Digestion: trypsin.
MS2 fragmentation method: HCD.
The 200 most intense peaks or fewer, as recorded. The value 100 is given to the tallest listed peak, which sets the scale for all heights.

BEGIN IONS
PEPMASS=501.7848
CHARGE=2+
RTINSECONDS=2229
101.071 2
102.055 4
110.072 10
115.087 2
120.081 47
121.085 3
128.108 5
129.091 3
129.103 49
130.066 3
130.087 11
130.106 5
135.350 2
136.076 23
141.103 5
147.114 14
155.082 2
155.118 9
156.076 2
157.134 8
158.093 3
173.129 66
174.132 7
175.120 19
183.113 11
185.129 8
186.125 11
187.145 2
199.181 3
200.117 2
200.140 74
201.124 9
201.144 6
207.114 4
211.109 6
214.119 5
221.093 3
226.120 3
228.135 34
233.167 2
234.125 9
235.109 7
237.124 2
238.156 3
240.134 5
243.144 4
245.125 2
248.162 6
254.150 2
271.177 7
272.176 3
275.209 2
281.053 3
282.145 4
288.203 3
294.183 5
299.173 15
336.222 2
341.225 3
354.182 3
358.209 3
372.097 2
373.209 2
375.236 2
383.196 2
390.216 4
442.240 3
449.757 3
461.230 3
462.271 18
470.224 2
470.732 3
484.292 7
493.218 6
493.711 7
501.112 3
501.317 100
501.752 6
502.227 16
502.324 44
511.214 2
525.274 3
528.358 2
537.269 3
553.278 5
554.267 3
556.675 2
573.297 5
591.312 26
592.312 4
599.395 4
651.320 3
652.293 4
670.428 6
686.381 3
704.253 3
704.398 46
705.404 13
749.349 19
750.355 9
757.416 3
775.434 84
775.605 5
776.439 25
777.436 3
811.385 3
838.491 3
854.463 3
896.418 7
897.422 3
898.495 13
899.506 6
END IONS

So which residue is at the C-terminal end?
The residue is arginine (R).

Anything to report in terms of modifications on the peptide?
None.

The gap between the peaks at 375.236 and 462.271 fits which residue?
Between the peaks lies a gap of 87.035, matching serine (S), for which the residue mass is 87.032.

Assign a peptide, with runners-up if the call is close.
  NLALESISR | 0.99

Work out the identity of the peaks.
102.055 (immonium E); 158.093 (y1-NH3); 175.120 (y1); 200.140 (a2); 201.144 (a2 iso1); 211.109 (b2-NH3); 228.135 (b2); 245.125 (y2-NH3); 271.177 (a3); 282.145 (b3-NH3); 299.173 (b3); 358.209 (y3-NH3); 375.236 (y3); 462.271 (y4); 573.297 (y5-H2O); 591.312 (y5); 592.312 (y5 iso1); 686.381 (y6-H2O); 704.398 (y6); 705.404 (y6 iso1); 757.416 (y7-H2O); 775.434 (y7); 776.439 (y7 iso1); 777.436 (y7 iso2)

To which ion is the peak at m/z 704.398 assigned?
m/z 704.398: y6, the last 6 residues (LESISR), charge 1+.

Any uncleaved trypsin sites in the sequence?
No site was missed.

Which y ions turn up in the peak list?
y1, y3, y4, y5, y6 and y7.

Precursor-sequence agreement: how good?
Theoretical m/z 501.7826; mass error +4.5 ppm.